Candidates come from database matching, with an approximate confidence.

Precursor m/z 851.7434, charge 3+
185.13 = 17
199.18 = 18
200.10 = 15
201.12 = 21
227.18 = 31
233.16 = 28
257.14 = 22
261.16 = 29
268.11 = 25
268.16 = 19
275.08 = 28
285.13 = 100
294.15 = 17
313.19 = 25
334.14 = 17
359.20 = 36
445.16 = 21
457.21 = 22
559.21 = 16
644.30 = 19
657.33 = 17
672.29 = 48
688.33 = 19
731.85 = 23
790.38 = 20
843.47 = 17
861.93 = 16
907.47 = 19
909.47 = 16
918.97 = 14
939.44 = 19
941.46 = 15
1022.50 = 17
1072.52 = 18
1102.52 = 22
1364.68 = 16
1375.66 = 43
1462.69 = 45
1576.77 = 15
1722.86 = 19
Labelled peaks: y(2) 294.15, y(3) 457.21, y(5) 657.33, y(7) 907.47, y(15) 2+ 941.46, b(2) 285.13, b(3) 445.16, b(4) 559.21, b(5) 672.29, b(8) 939.44, b(9) 1102.52, y(7)-CH4SO 843.47, y(15)-CH4SO 2+ 909.47, a(2) 257.14, a(5) 644.30, int. IPG 268.16
Proposed sequence: FHC[+57.0215]NIPGLYYFAYHITVYM[+15.9949]K
P(correct): 99%
Modified residues: carbamidomethylation on C3 and oxidation on M19
Formula: C123H169N27O29S2
Monoisotopic mass: 2552.2021 Da
Error: +2.5 ppm
Bonds covered: 10 of 19
From protein: Adiponectin (ADIPOQ, Q15848)
Position in protein: 150-169
Organism: Homo sapiens
Precursor neutral mass: 2552.208 Da
Stretches of unproven order: F1-H2, P6-L8, Y10-Y13, H14-I15, T16-V17, M19-K20

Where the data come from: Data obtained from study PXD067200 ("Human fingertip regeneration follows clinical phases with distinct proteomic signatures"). The biological material was derived from Homo sapiens. Sample conditions: material: wound fluid; clinical group: fingertip amputation wound; treatment: silicone finger cap. Digestion protease: trypsin. Instrument for these spectra: Q Exactive HF.